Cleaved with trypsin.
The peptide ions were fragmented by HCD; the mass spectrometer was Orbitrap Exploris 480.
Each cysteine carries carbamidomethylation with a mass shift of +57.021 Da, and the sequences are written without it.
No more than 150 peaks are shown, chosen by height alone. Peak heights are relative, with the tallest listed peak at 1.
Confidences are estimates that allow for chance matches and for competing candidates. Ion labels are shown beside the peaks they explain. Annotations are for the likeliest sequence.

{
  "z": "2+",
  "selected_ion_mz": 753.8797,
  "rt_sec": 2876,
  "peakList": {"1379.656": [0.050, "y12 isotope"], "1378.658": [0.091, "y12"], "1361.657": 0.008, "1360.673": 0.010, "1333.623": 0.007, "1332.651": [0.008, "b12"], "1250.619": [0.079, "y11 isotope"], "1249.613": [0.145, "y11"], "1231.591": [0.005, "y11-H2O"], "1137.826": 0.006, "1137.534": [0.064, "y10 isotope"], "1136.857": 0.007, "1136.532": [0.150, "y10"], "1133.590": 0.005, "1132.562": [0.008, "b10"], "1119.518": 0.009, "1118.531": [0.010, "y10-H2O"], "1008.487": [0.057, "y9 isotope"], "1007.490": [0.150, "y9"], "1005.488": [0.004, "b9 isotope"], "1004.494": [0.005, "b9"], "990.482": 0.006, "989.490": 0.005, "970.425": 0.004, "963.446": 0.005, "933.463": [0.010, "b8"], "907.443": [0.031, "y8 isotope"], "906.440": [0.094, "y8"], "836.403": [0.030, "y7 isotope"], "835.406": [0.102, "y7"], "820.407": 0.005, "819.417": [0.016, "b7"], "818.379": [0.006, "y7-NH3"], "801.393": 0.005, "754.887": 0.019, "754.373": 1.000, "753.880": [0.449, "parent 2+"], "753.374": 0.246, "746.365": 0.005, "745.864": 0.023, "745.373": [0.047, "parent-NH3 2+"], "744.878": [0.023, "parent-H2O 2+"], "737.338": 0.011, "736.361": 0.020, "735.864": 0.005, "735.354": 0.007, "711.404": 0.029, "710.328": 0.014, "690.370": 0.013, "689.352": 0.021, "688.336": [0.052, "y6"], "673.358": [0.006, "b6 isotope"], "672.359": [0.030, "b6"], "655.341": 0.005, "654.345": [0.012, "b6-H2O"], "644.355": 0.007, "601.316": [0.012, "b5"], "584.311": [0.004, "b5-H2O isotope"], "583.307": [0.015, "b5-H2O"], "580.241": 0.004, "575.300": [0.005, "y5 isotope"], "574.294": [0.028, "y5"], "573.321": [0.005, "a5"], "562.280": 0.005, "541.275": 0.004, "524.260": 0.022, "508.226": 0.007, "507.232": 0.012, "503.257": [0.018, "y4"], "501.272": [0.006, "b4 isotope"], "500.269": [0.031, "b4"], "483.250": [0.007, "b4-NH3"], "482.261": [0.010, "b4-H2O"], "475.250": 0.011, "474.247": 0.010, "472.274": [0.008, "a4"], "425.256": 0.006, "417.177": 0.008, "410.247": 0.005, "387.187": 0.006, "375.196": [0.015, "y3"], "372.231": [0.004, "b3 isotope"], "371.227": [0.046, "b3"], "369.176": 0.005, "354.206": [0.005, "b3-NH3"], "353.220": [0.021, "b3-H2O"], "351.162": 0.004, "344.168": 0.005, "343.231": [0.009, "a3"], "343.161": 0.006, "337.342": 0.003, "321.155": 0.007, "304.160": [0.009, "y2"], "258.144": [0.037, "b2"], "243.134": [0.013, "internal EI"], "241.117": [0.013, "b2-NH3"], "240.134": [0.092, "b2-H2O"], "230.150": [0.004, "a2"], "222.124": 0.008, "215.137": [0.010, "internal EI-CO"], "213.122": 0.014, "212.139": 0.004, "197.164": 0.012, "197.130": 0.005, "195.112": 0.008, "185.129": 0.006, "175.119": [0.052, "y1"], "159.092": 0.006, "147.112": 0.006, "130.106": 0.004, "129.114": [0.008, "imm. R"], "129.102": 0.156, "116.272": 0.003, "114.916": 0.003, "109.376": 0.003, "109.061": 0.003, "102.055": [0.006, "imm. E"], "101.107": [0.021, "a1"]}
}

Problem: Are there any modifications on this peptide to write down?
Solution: No, none.

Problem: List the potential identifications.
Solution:
* KEIETAFNAQAER [secure]

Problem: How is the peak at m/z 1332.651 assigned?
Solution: mz=1332.651; ion=b12; description=the first 12 residues (KEIETAFNAQAE), charge 1+

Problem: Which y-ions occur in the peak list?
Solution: y1, y2, y3, y4, y5, y6, y7, y8, y9, y10, y11 and y12.

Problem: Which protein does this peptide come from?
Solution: Uncharacterized protein (B5P46_17200, A0A4Q8Z1Z3, Rhizobium leguminosarum), residues 28 to 40 (shared; other genes: 6).

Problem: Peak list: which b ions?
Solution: b2, b3, b4, b5, b6, b7, b8, b9, b10 and b12.